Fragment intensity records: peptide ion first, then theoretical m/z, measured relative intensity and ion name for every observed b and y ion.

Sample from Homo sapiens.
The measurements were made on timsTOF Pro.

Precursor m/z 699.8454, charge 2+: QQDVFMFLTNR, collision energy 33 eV
257.124/25.6 (b2)
372.151/62.8 (b3)
390.210/58.2 (y3)
471.220/29.1 (b4)
503.294/40.7 (y4)
618.288/10.5 (b5)
650.362/86.0 (y5)
781.403/74.4 (y6)
928.471/100.0 (y7)
1027.539/12.8 (y8)
1142.566/38.4 (y9)
1270.625/52.3 (y10)

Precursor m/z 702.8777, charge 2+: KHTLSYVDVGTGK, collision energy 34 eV
266.161/58.0 (b2)
305.182/100.0 (y3)
362.203/48.1 (y4)
461.272/28.4 (y5)
567.325/71.6 (b5)
576.299/35.8 (y6)
675.367/27.1 (y7)
730.388/51.9 (b6)
838.430/67.9 (y8)
925.463/37.0 (y9)
944.484/61.7 (b8)
1038.547/65.4 (y10)
1043.552/61.7 (b9)
1100.573/13.6 (b10)
1139.594/79.0 (y11)
1201.621/28.4 (b11)
1276.653/55.6 (y12)

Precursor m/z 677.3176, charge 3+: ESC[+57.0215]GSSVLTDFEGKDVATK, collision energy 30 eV
248.160/42.2 (y2)
319.198/57.9 (y3)
497.764/100.0 (y9²⁺)
521.166/18.6 (b5)
533.293/24.5 (y5)
605.801/57.9 (y11²⁺)
662.343/58.8 (y12²⁺)
707.266/48.0 (b7)
711.877/33.3 (y13²⁺)
718.409/22.5 (y7)
755.393/63.7 (y14²⁺)
798.909/74.5 (y15²⁺)
806.843/64.7 (b15²⁺)
827.420/92.1 (y16²⁺)
847.452/39.2 (y8)
891.896/9.8 (b17²⁺)
907.435/97.1 (y17²⁺)
950.951/66.7 (y18²⁺)
994.520/29.4 (y9)
1109.547/25.5 (y10)
1210.595/51.0 (y11)
1323.679/9.8 (y12)
1422.747/35.3 (y13)

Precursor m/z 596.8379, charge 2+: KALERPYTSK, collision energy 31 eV
234.145/96.1 (y2)
442.266/92.3 (b4)
498.256/17.3 (y4)
595.309/71.1 (y5)
598.367/100.0 (b5)
751.410/57.7 (y6)
880.452/86.5 (y7)
959.531/48.1 (b8)
1064.573/88.5 (y9)

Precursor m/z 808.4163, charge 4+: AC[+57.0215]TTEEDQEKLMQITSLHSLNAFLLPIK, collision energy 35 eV
357.250/100.0 (y3)
470.334/22.5 (y4)
596.743/27.0 (b10²⁺)
626.874/74.2 (y11²⁺)
692.256/82.0 (b6)
726.932/50.6 (y13²⁺)
730.486/40.5 (y6)
801.523/10.1 (y7)
898.027/70.8 (y16²⁺)
915.566/44.9 (y8)
935.341/22.5 (b8)
963.548/65.2 (y17²⁺)
1028.650/10.1 (y9)
1058.488/38.2 (b18²⁺)
1115.682/24.7 (y10)